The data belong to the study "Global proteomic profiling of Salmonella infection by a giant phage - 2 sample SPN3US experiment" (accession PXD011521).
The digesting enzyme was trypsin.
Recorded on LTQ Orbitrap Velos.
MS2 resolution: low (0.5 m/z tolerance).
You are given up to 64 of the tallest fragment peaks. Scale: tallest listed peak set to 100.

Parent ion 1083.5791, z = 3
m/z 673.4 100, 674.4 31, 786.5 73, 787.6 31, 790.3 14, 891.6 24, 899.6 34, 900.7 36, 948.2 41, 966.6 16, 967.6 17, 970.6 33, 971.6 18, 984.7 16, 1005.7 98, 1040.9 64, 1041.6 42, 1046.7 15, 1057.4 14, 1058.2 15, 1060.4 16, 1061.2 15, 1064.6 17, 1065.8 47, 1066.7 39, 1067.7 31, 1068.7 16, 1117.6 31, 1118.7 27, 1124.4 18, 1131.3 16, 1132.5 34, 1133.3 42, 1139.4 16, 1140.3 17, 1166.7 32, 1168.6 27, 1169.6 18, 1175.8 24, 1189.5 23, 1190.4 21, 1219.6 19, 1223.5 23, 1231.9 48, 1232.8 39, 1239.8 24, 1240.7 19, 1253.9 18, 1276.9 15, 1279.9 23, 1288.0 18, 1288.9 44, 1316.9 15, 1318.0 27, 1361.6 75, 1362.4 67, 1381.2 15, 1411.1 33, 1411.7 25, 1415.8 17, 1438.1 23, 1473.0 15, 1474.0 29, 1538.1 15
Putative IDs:
1. SLNLVSEQLLAAN[Deamidated]GLNHQDLFAILGQLAER (prob. 90%)
Precursor mass error: -1.4 ppm
Share of listed intensity explained: 57%
Cleavages seen: 16 of 29
Fragment assignments: {"y6": 673.4, "y18++": 1005.7, "y25++": 1361.6, "y7": 786.5, "y19++": 1040.9, "b24++": 1288.9, "y21++": 1133.3, "y17++": 948.2, "y8": 899.6, "y9": 970.6, "y26++": 1411.1, "y10": 1117.6, "y7 isotope": 787.6, "y6 isotope": 674.4, "y10 isotope": 1118.7, "b11": 1168.6, "b14": 1411.7, "b12": 1239.8, "b22++": 1175.8, "b27++": 1438.1, "b24-H2O++": 1279.9, "b12 isotope": 1240.7, "b11 isotope": 1169.6, "y9 isotope": 971.6, "y23++": 1253.9, "b21++": 1140.3, "b9-NH3": 967.6, "b21-H2O++": 1131.3, "b9-H2O": 966.6, "b9": 984.7, "b26++": 1381.2, "b29++": 1538.1}